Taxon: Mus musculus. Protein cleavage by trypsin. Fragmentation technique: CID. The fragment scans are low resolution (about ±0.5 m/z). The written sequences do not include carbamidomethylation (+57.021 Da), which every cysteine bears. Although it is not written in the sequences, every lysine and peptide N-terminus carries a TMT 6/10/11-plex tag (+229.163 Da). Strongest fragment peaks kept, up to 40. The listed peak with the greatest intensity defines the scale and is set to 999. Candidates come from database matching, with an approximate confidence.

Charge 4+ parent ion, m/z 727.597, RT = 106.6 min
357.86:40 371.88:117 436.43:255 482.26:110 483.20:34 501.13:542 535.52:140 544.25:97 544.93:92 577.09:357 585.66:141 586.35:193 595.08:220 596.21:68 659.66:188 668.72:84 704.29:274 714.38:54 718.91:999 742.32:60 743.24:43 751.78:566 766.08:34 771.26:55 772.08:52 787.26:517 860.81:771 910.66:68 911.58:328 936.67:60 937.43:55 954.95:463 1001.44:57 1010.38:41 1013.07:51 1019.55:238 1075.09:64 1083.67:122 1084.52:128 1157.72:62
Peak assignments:
771.26 → y6
751.78 → y12 2+
787.26 → y13 2+
860.81 → y14 2+
1083.67 → y18 2+
482.26 → b2
371.88 → b4 2+
436.43 → b5 2+
544.25 → b7 2+
595.08 → b8 2+
668.72 → b9 2+
704.29 → b10 2+
714.38 → a4
501.13 → b6 2+ or y12 3+
483.20 → b2 M+1
Match: DHLFEESTFAPYIDELSDEQHR (secure)
Modified residues: only the fixed ones; Elemental formula: C126[13C]4H188N31[15N]O44; Theoretical neutral mass: 2906.3562 Da; Matched intensity: 49%; Protein match: Reticulon-1 (Rtn1, Q8K0T0); Species: Mus musculus; Order taken from the database: D1-H2, L3-F4, E6-S7, P11-L16, S17-R22